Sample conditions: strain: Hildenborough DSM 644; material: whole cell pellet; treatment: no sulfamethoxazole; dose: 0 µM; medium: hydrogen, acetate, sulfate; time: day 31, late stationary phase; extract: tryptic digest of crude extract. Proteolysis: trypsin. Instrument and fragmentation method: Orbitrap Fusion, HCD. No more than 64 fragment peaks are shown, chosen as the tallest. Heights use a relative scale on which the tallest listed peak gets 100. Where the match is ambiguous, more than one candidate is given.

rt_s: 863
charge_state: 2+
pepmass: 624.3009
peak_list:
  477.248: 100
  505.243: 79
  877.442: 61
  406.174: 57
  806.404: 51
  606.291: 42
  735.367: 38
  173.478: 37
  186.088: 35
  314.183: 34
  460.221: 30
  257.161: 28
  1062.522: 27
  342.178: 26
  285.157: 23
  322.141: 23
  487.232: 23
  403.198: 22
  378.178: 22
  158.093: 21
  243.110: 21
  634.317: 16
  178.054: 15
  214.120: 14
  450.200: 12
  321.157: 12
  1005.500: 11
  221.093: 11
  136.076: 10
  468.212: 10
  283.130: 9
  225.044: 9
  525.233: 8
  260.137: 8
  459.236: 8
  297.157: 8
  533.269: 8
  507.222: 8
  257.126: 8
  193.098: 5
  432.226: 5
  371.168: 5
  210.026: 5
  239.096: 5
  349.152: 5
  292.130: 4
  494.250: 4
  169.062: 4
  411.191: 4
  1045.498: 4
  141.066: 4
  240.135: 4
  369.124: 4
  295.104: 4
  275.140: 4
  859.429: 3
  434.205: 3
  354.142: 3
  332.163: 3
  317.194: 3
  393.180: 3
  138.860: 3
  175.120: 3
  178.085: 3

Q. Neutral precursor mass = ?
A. The value is 1246.587 Da, the product of (m/z − 1.00728) and 2.

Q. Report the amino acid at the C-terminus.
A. Residue: arginine (R).

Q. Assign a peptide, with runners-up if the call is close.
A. NAGQAATTSEAAR
Conf.: confident, 99%

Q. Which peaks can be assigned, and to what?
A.
ion	m/z
y1+	175.120
y3+	317.194
y5+	533.269
y6+	634.317
y7+	735.367
y8+	806.404
y9+	877.442
y10+	1005.500
y11+	1062.522
b2+	186.088
b3+	243.110
b4+	371.168
y9-H2O+	859.429
y10-H2O++	494.250
y11-NH3+	1045.498
b2-NH3+	169.062
b4-NH3+	354.142
a2+	158.093
int AGQ	257.126